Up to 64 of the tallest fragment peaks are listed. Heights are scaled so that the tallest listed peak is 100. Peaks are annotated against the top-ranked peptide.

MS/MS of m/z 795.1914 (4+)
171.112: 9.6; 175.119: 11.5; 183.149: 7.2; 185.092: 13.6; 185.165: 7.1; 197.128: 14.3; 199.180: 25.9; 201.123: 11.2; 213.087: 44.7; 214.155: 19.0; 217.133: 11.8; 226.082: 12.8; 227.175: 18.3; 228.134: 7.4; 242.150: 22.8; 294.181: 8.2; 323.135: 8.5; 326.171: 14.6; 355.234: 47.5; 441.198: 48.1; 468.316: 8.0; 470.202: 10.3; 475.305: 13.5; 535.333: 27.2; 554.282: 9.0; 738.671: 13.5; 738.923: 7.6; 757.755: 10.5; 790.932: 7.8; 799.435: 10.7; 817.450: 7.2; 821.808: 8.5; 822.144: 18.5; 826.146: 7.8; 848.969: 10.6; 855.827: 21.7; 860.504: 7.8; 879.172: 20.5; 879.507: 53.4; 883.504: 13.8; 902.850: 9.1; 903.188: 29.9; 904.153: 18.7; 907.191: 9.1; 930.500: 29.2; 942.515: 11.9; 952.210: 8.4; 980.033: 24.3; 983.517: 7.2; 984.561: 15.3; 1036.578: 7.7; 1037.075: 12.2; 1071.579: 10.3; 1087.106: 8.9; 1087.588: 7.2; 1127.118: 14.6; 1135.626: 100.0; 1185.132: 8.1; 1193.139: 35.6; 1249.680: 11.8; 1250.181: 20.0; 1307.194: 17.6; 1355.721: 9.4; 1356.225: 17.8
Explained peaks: {"799.435": "y13++", "848.969": "y14++ +V", "930.500": "y15++ +Y", "980.033": "y16++ +V", "1036.578": "y17++ +L", "1087.106": "y18++ +T", "1135.626": "y19++ +P", "1193.139": "y20++ +D", "1249.680": "y21++ +I", "1307.194": "y22++ +D", "1355.721": "y23++ +P", "904.153": "y23+++", "227.175": "b2 +LL", "355.234": "b3 +Q", "468.316": "b4 +L", "883.504": "y8-NH3", "1127.118": "y19-NH3++", "199.180": "a2", "790.932": "precursor-NH3++++", "326.171": "internal-LPD", "441.198": "internal-PDID", "1037.075": "y17++ iso1", "1250.181": "y21++ iso1", "1356.225": "y23++ iso1"}
Putative peptide: LLQLPDIDPTLVYVQYMKFARRAEGIK
Conf.: confident
Other candidates: nothing close
PTMs: none | Formula: C147H237N37O39S | Calculated monoisotopic mass: 3176.7420 Da | Mass error: -1.7 ppm | Backbone bonds with an ion: 13 of 26 | From protein: Protein suppressor of forked (su(f), P25991) | Taxon: Drosophila melanogaster

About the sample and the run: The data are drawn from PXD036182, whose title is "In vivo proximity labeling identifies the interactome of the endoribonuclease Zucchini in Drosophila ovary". The sample is from Drosophila melanogaster. Recorded for this sample: material: ovary; genotype: transgenic Zucchini-TurboID; treatment: bait: Zucchini-TurboID; extract: streptavidin-enriched biotinylated peptides. Proteins were digested with trypsin. MS2 spectra: HCD, acquired on Orbitrap Eclipse.